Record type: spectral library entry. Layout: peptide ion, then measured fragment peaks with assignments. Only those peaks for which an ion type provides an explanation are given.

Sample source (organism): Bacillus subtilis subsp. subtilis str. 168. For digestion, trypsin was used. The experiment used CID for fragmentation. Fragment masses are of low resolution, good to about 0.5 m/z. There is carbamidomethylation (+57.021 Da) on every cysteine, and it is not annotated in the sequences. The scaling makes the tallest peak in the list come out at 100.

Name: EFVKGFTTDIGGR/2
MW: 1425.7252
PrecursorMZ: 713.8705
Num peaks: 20
249.16 4 a2
402.25 28 y4
403.37 3 y4 isotope
486.41 5 b4-H2O
526.47 23 y10++
543.34 3 b5-H2O
575.98 14 y11++
618.46 6 y6
649.62 9 y12++
705.06 100 parent-H2O++
719.47 4 y7
866.54 11 y8
867.61 3 y8 isotope
923.55 75 y9
924.54 25 y9 isotope
1007.63 7 b9-H2O
1025.60 9 b9
1026.56 4 b9 isotope
1051.72 11 y10
1052.67 4 y10 isotope
Assignment confidence: high, 99%

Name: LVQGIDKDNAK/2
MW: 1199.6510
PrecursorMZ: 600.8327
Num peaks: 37
185.23 5 a2
213.14 5 b2
313.22 3 a3
332.20 13 y3
341.26 5 b3
398.28 6 b4
399.36 1 b4 isotope
447.17 6 y4
448.04 1 y4 isotope
486.14 100 y9-H2O++
494.94 55 y9++
511.36 3 b5
544.52 26 y10++
557.43 4 y5-H2O
575.37 26 y5
576.48 4 y5 isotope
592.18 23 parent-H2O++
626.40 6 b6
627.37 1 b6 isotope
672.44 3 y6-H2O
673.48 2 y6-H2O isotope
690.46 28 y6
691.51 7 y6 isotope
803.56 9 y7
804.54 3 y7 isotope
842.60 5 y8-H2O
860.53 48 y8
861.56 18 y8 isotope
869.62 16 b8
870.61 6 b8 isotope
971.60 25 y9-NH3
972.62 9 y9-NH3 isotope
983.68 4 b9
988.73 12 y9
989.71 5 y9 isotope
1054.71 6 b10
1055.67 4 b10 isotope
Assignment confidence: high, 99%

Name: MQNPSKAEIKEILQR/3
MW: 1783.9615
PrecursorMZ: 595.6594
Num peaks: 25
243.07 7 b2-NH3
260.13 11 b2
374.23 6 b3
416.23 6 y3
417.25 2 y3 isotope
450.43 27 y7++
529.41 9 y4
530.41 3 y4 isotope
546.30 12 y14-H2O+++ or y14-NH3+++
564.51 2 b10++
614.56 2 y10++
658.37 32 y5
659.47 8 y5 isotope
686.29 2 b6
706.64 71 y12++
754.76 16 y13-H2O++ or y13-NH3++
763.72 100 y13++
786.56 5 y6
787.57 3 y6 isotope
827.86 9 y14++
886.44 12 b8
887.46 7 b8 isotope
999.52 6 b9
1000.60 3 b9 isotope
1028.76 2 y8
Assignment confidence: high, 99%

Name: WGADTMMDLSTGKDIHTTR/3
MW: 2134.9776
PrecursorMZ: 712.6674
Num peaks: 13
430.25 6 b4
514.33 34 y4
515.35 8 y4 isotope
558.36 18 y10++
614.78 22 y11++
627.27 23 y5
672.50 31 y12++
738.10 72 y13++
803.67 98 y14++
854.16 84 y15++
911.62 76 y16++
947.19 89 y17++
975.73 100 y18++
Assignment confidence: high, 99%

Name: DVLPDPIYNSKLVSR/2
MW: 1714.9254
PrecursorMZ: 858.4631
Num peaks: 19
328.26 2 b3
474.45 3 y4
483.88 2 y8++
588.99 59 y10++
637.45 2 b6
689.49 3 y6
695.03 100 y12++
742.68 3 y13-H2O++
751.60 24 y13++
801.07 14 y14++
803.62 6 y7
804.67 2 y7 isotope
966.62 11 y8
967.64 4 y8 isotope
1176.75 26 y10
1177.75 9 y10 isotope
1291.88 5 y11
1388.88 21 y12
1389.83 9 y12 isotope
Assignment confidence: high, 99%